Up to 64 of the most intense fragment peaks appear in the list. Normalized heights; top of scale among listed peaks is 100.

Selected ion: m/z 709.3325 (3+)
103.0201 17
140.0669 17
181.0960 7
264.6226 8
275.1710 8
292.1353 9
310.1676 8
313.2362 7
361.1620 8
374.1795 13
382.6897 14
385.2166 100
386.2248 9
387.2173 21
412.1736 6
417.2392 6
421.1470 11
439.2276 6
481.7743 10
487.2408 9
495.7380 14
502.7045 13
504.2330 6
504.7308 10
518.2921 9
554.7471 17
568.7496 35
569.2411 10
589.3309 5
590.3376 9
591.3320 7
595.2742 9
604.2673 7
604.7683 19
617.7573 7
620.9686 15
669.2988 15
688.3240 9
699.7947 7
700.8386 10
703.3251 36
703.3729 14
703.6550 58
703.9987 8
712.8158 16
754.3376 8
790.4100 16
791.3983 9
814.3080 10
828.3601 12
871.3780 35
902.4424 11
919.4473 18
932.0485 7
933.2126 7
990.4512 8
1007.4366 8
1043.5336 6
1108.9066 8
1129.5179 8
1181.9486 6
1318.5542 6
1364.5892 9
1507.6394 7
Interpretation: RLDPHGSEDEAESNATEIR
Confidence in the match: secure
Modified residues: none
Formula: C85H136N28O36
Mass error: +4.0 ppm
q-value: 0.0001
From protein: Chromosomal protein MC1 (HFX_2934, I3R8N8)
Residues: 38-56
Taxon: Haloferax mediterranei
Observed mass: 2124.976 Da
Order taken from the database: R1-D3, P4-H5, G6-D9, E17-R19
Labelled peaks:
103.0201 17 n/a
140.0669 17 n/a
181.0960 7 n/a
264.6226 8 n/a
275.1710 8 n/a
292.1353 9 n/a
310.1676 8 b5++
313.2362 7 n/a
361.1620 8 n/a
374.1795 13 n/a
382.6897 14 n/a
385.2166 100 b3+
386.2248 9 n/a
387.2173 21 n/a
412.1736 6 n/a
417.2392 6 y3+
421.1470 11 n/a
439.2276 6 n/a
481.7743 10 n/a
487.2408 9 y9-NH3++
495.7380 14 y9++
502.7045 13 n/a
504.2330 6 b9++
504.7308 10 n/a
518.2921 9 y4+
554.7471 17 n/a
568.7496 35 b10++
569.2411 10 n/a
589.3309 5 y5+
590.3376 9 n/a
591.3320 7 n/a
595.2742 9 b11-H2O++
604.2673 7 b11++
604.7683 19 n/a
617.7573 7 n/a
620.9686 15 n/a
669.2988 15 n/a
688.3240 9 n/a
699.7947 7 n/a
700.8386 10 n/a
703.3251 36 parent-H2O+++
703.3729 14 y6+
703.6550 58 parent-NH3+++
703.9987 8 n/a
712.8158 16 n/a
754.3376 8 y14++
790.4100 16 y7+
791.3983 9 n/a
814.3080 10 n/a
828.3601 12 n/a
871.3780 35 y16++
902.4424 11 n/a
919.4473 18 y8+
932.0485 7 n/a
933.2126 7 n/a
990.4512 8 n/a
1007.4366 8 b9+
1043.5336 6 n/a
1108.9066 8 n/a
1129.5179 8 n/a
1181.9486 6 n/a
1318.5542 6 b12-H2O+
1364.5892 9 n/a
1507.6394 7 y14+

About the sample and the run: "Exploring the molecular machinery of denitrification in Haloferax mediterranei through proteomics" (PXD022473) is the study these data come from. The material is from Haloferax mediterranei ATCC 33500. Sample details: strain: R-4 (ATCC 33500); material: membrane fraction (detergent micelles); genotype: wild type; treatment: anaerobic with 50 mM nitrate (denitrifying); time: 6 days anaerobic incubation; medium: 20% salt water with 0.5% yeast extract; extract: Triton X-100 solubilised membrane proteins; method: reversed-phase peptide LC, positive ESI QTOF, Auto MS/MS. Digestion of the proteins employed trypsin. Ions fragmented via CID.